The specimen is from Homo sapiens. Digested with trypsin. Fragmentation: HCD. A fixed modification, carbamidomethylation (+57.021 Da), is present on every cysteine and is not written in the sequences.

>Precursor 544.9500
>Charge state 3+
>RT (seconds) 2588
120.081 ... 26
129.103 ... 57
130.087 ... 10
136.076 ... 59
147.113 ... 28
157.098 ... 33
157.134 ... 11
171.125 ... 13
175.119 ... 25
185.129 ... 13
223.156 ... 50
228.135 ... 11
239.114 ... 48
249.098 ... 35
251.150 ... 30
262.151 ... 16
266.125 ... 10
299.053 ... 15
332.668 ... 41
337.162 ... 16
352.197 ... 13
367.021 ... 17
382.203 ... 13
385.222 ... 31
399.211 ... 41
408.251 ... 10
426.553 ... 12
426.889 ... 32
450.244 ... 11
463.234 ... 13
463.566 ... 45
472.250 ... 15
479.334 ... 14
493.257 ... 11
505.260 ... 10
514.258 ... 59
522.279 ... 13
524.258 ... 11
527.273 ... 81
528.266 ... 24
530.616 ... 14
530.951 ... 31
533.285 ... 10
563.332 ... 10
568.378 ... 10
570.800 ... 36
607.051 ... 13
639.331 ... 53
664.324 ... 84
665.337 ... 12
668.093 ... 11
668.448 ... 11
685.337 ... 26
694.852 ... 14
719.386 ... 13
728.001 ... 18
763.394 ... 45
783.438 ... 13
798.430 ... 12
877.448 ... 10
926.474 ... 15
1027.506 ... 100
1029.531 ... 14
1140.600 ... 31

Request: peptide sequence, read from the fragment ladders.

The precursor is at m/z 544.9500, its charge is 3+, and its neutral mass is 1631.828 Da.

Start at 19.018 (water plus a proton) and follow the y series from the C-terminus:
y1 175.119: +156.101 = R
y2 262.151: +87.032 = S
y3 399.211: +137.060 = H
y4 527.273: +128.062 = Q
y5 664.324: +137.051 = H
y6 763.394: +99.070 = V
y7 926.474: +163.080 = Y
y8 1027.506: +101.032 = T
y9 1140.600: +113.094 = L/I
Step from the last y ion to MH+: 492.24 = a stretch of undetermined residues

b ladder (N-terminus first), start = proton (1.007):
b(n) 157.098: +156.091 = a mass that would fit R, or G + V
b(n) 228.135: +71.037 = A
b(n) 493.257: +265.122 = a mass that would fit H + Q

Sequence with mass gaps: [gap 156.091]A[gap 265.122]LTYVHQHSR. L is written for L/I.

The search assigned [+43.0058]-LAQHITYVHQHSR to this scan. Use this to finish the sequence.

[+43.0058]-L accounts for the 156.091 gap (calc. 156.090).
QH accounts for the 265.122 gap (calc. 265.117).
Total: 1631.828 Da calculated, 1631.828 Da from the precursor.

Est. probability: 99%
Peak identities: a1 (129.103), Y immonium (136.076), b1 (157.098), y1 (175.119), int HI-CO (223.156), b2 (228.135), int HI (251.150), y2 (262.151), int QH (266.125), y5 2+ (332.668), int AQH (337.162), int HIT (352.197), y6 2+ (382.203), y3 (399.211), y10 3+ (426.553), int AQHI (450.244), b4 (493.257), y8-H2O 2+ (505.260), y8 2+ (514.258), y4 (527.273), y9 2+ (570.800), y10 2+ (639.331), y5 (664.324), y11-NH3 2+ (694.852), y6 (763.394), y7 (926.474), y8 (1027.506), y9 (1140.600)